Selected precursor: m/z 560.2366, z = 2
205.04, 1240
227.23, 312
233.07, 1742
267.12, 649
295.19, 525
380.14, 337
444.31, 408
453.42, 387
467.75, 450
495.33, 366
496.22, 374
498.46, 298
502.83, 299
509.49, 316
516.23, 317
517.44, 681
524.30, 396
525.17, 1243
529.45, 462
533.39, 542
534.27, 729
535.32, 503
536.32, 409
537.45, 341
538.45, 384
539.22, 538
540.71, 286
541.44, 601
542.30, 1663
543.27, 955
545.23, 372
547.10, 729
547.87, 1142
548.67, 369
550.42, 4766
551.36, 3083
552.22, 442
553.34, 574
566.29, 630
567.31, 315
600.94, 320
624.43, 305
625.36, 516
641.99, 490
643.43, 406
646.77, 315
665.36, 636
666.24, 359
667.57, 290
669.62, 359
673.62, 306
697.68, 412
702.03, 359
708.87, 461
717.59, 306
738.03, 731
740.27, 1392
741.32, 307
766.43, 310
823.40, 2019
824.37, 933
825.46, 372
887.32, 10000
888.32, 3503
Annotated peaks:
m/z 887.32: y7
m/z 888.32: y7 13C
m/z 233.07: b2
m/z 740.27: y6
m/z 205.04: a2
m/z 625.36: y5
m/z 496.22: y4
m/z 380.14: b3
m/z 741.32: y6 13C
Interpretation: TMFDESFDK (99%)
Chemical formula: C49H70N10O18S
Matched intensity: 35%
Residues the ladder does not order: T1-M2, S6-K9

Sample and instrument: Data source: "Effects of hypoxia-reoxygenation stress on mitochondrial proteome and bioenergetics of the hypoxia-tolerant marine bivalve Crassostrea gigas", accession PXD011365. This sample is of Magallana gigas origin. Sample conditions: material: gill mitochondria; extract: phosphoprotein-enriched mitochondrial proteins. Digest: trypsin. Fragment tolerance: 0.5 m/z.